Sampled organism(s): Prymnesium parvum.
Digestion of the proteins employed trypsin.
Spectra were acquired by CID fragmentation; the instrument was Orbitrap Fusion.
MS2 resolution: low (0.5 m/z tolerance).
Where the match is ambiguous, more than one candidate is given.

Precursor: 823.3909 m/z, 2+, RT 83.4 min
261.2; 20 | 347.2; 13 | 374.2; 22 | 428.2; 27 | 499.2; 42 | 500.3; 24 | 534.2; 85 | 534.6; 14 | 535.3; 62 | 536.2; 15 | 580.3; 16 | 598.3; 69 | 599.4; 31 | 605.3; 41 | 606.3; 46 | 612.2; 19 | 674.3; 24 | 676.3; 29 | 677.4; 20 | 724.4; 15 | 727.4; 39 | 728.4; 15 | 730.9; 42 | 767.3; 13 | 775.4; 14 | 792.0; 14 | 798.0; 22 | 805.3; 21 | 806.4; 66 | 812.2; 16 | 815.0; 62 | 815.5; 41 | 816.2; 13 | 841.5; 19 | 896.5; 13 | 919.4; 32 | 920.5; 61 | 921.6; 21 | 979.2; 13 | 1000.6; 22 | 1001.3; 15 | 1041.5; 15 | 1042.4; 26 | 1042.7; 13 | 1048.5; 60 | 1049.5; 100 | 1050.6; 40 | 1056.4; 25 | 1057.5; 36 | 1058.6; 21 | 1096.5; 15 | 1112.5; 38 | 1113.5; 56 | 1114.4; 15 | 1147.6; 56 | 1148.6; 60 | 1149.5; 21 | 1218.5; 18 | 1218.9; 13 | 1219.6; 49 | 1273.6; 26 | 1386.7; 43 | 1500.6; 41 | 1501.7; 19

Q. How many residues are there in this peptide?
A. It contains 16 residues.

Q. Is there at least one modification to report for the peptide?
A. Yes, the peptide is modified: carbamidomethylation on C13.

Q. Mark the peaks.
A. {"y(2)": 261.2, "y(3)": 374.2, "b(5)": 428.2, "b(6)": 499.2, "y(4)": 534.2, "b(7)-H2O": 580.3, "b(7)": 598.3, "b(7) isotope": 599.4, "y(5)": 605.3, "y(6)": 676.3, "b(8)": 727.4, "b(8) isotope": 728.4, "y(14)++": 730.9, "y(7)": 805.3, "b(9)": 841.5, "y(8)": 919.4, "b(11)": 1041.5, "y(9)": 1048.5, "b(12)": 1112.5, "y(10)": 1147.6, "y(11)": 1218.5}

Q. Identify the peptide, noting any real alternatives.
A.
#1 ADIGAAVENEAAC(cam)LNK - confident

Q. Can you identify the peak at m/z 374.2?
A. That peak, m/z 374.2, is y(3): the last 3 residues (LNK), charge 1+.